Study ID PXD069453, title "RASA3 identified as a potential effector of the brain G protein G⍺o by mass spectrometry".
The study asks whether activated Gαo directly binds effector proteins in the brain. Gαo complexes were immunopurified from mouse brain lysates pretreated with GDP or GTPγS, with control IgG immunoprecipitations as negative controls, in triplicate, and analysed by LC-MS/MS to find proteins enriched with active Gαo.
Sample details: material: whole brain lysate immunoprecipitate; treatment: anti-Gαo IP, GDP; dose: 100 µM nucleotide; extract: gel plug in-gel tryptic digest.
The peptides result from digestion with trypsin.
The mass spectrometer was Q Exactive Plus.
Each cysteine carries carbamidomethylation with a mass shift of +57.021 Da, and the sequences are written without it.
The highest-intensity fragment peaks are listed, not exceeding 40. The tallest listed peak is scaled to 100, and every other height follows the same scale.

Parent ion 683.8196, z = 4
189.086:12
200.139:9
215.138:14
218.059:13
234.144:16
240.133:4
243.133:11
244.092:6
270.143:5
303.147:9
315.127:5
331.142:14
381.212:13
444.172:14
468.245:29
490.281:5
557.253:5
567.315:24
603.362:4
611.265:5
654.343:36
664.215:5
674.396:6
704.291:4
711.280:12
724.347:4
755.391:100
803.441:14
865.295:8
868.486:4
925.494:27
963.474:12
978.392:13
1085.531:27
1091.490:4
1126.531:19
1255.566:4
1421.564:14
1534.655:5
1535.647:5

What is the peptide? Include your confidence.
ADQELM(ox)TYSHDNIICGITSVSFSK 99%

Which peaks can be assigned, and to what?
{"189.09": "int TS", "215.14": "int IT", "218.06": "int CG", "234.14": "y2", "243.13": "int EL", "244.09": "int DQ", "315.13": "b3", "331.14": "int ICG", "381.21": "y3", "444.17": "b4", "468.25": "y4", "557.25": "b5", "567.32": "y5", "654.34": "y6", "704.29": "b6", "711.28": "b12(2+)", "755.39": "y7", "868.49": "y8", "925.49": "y9", "1085.53": "y10", "1421.56": "b12", "1534.66": "b13", "1535.65": "b13+i"}

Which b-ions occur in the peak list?
b3, b4, b5, b6, b12 and b13.